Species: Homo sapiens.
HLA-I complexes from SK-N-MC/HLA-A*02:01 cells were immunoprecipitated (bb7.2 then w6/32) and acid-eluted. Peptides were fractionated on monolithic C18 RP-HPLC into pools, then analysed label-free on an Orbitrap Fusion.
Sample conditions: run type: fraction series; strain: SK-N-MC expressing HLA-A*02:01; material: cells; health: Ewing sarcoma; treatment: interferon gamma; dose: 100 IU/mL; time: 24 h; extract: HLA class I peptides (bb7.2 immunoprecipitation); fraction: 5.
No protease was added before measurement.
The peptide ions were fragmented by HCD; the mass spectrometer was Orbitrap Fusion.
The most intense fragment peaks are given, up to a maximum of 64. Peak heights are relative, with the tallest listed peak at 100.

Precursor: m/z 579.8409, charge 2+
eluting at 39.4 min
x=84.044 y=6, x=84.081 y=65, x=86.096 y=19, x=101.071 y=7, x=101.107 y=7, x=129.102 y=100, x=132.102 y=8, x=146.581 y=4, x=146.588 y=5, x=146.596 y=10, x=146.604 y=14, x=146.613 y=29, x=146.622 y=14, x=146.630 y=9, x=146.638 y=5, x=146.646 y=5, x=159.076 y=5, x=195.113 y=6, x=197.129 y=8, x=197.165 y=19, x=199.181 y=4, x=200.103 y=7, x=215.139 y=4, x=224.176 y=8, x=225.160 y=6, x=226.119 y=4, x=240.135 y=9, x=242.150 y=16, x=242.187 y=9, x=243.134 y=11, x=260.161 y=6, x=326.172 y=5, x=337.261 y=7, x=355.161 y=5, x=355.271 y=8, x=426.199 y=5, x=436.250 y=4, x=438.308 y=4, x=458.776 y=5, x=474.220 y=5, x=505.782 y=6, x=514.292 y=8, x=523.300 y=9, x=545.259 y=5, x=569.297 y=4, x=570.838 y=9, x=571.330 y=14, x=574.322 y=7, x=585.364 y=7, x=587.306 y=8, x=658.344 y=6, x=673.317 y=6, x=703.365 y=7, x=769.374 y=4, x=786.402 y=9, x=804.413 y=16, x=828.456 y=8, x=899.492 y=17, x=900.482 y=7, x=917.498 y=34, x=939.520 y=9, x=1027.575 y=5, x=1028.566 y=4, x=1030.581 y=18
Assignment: KLLTEKDAQI
Probability correct: 99%
Mods: none; Chemical formula: C51H91N13O17; Share of listed intensity explained: 50%; Source protein: Nuclear mitotic apparatus protein 1 (NUMA1, Q14980); Protein positions: 242-251
Interpreted peaks:
ion	m/z
y1	132.102
y2	260.161
y5	574.322
y6	703.365
y7	804.413
y8	917.498
y9	1030.581
b2	242.187
b3	355.271
b5	585.364
b9	1027.575
b9^2	514.292
y2-18	242.150
y2-17	243.134
y7-18	786.402
y8-18	899.492
b2-18	224.176
b2-17	225.160
b3-18	337.261
b4-18	438.308
b9-17^2	505.782
a1	101.107
prec-18^2	570.838
prec-17^2	571.330
internal TEKD	474.220
immonium E-18	84.044
immonium K-17	84.081
immonium L/I	86.096
immonium Q	101.071